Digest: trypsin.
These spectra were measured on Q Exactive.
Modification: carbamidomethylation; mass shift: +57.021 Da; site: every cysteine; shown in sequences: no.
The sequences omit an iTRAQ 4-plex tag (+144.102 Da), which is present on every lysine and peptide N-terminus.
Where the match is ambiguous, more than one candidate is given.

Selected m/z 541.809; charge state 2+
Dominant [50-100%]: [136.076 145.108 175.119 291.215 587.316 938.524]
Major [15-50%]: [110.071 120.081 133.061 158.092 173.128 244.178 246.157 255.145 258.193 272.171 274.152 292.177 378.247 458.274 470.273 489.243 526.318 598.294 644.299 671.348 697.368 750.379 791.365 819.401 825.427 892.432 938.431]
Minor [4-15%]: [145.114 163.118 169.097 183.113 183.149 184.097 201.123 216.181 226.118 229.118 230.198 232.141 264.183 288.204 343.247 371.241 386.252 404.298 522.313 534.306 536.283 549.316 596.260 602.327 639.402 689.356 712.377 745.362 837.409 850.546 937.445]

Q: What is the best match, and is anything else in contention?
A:
1. LQYYVPR, probability 0.99

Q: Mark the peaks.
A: {"y(1)": 175.12, "y(2)": 272.17, "y(3)": 371.24, "y(4)": 534.31, "y(5)": 697.37, "y(6)": 825.43, "b(1)": 258.19, "b(2)": 386.25, "b(3)": 549.32, "b(4)": 712.38, "y(1)-NH3": 158.09, "y(2)-NH3": 255.15, "a(1)": 230.20, "immonium Y": 136.08, "cleaved tag": 145.11}

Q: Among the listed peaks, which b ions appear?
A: b1, b2, b3 and b4.

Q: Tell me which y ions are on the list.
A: y1, y2, y3, y4, y5 and y6.